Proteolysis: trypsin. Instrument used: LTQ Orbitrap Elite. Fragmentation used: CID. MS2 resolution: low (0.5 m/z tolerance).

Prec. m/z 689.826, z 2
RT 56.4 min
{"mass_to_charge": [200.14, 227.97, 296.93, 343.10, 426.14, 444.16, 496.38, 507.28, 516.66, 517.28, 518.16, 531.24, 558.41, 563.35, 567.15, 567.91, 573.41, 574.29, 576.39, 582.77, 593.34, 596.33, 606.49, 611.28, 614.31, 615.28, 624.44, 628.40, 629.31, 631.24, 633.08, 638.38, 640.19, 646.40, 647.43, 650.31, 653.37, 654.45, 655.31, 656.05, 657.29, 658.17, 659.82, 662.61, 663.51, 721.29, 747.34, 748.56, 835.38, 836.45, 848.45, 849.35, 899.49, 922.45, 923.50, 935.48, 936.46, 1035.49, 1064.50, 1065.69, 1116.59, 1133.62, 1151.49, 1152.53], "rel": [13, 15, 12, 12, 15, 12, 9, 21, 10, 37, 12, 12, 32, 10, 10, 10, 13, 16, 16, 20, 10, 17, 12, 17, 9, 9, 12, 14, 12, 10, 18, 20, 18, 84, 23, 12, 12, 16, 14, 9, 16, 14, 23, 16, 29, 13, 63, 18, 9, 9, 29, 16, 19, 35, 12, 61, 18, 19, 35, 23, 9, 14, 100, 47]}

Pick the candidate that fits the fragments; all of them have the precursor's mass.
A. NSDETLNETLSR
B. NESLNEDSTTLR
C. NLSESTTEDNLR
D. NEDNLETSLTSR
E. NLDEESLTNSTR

NLSESTTEDNLR, candidate C. How many b and y ions match? 2 for A, 5 for B, 12 for C, 3 for D and 5 for E.

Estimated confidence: 0.99
Peak annotations:
517.28 y4+
646.40 y5+ +E
747.34 y6+ +T
848.45 y7+ +T
935.48 y8+ +S
1064.50 y9+ +E
1151.49 y10+ +S
576.39 y10++
444.16 b4+
531.24 b5+ +S
426.14 b4-H2O+
614.31 b6-H2O+
615.28 b6-NH3+
200.14 a2+
518.16 y4+ iso1
647.43 y5+ iso1
849.35 y7+ iso1
936.46 y8+ iso1
1065.69 y9+ iso1
1152.53 y10+ iso1